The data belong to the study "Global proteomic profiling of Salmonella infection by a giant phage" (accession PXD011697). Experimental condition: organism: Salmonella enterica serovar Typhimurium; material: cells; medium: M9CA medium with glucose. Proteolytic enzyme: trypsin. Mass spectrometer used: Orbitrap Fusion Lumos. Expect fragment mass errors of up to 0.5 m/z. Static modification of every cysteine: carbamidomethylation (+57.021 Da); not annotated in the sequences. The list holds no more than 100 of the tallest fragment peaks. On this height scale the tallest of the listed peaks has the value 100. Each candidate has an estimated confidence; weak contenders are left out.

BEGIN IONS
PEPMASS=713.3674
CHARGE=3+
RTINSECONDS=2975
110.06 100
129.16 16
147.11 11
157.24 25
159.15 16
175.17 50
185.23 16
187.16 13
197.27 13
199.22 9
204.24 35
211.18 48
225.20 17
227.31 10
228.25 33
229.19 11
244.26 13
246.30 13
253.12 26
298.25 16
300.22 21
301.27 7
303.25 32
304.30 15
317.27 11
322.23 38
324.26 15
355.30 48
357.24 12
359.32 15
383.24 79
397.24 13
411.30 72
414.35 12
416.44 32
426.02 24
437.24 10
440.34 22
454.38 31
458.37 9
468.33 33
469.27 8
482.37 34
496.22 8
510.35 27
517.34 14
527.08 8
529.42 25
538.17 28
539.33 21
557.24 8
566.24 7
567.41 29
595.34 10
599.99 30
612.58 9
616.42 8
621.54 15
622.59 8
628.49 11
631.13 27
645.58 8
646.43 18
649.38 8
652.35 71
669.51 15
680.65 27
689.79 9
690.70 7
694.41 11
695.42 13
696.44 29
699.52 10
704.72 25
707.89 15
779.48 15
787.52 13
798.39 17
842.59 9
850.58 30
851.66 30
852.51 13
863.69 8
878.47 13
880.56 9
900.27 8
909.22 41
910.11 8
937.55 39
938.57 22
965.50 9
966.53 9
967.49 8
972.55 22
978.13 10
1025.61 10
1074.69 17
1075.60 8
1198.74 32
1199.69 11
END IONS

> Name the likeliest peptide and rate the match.
ALHDENVVWHSHPVTVAAR
How sure: 99%
Competing matches: -

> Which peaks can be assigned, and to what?
110.06 → immonium H
157.24 → a2+
159.15 → immonium W
175.17 → y1+
185.23 → b2+
228.25 → y2-H2O+
246.30 → y2+
300.22 → y3-NH3+
317.27 → y3+
322.23 → b3+
357.24 → y7++
416.44 → y4+
426.02 → y8++
437.24 → b4+
454.38 → y12+++
517.34 → y5+
566.24 → b5+
616.42 → y6+
631.13 → y11++
652.35 → y17+++ or a6+
680.65 → y12++
696.44 → y7-NH3+
779.48 → b7+
850.58 → y8+
878.47 → b8+
909.22 → y16++
937.55 → y9+
938.57 → y9+ isotope
1074.69 → y10+
1075.60 → y10+ isotope

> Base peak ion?
It is immonium H at m/z 110.06: the immonium ion of histidine.

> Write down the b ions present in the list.
b2, b3, b4, b5, b7 and b8.